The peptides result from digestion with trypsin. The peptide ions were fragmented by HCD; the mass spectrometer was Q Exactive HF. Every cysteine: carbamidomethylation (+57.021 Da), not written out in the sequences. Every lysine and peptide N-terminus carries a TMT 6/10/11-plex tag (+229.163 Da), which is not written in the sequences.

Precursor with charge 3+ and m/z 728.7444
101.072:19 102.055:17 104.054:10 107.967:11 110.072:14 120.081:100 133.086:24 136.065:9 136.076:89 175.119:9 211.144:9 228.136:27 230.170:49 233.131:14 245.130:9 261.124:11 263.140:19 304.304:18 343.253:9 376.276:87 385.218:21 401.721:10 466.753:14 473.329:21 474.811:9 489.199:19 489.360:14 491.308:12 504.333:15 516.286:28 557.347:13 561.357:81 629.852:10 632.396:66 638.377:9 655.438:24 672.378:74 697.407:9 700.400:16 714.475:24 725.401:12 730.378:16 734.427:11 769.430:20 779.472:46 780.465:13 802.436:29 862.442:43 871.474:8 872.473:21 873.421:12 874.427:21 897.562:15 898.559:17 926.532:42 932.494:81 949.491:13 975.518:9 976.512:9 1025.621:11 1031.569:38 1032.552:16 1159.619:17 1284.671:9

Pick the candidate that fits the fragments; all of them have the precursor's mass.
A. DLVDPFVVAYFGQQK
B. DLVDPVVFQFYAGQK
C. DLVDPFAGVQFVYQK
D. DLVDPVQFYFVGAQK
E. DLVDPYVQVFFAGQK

E = DLVDPYVQVFFAGQK. The b and y ions that match come to 6 for A, 7 for B, 5 for C, 6 for D and 12 for E.

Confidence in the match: high
Marked peaks:
imm. F: 120.081
imm. Y: 136.076
y1: 376.276
b6: 932.494
y3: 561.357
b4: 672.378
y4: 632.396
tag ion: 230.170
y5: 779.472
y6: 926.532
b7: 1031.569
internal VQ: 228.136
b5: 769.430
internal YV: 263.140
imm. Q: 101.072
b8: 1159.619
y2: 504.333
internal PY-CO: 233.131
b3: 557.347
internal PY: 261.124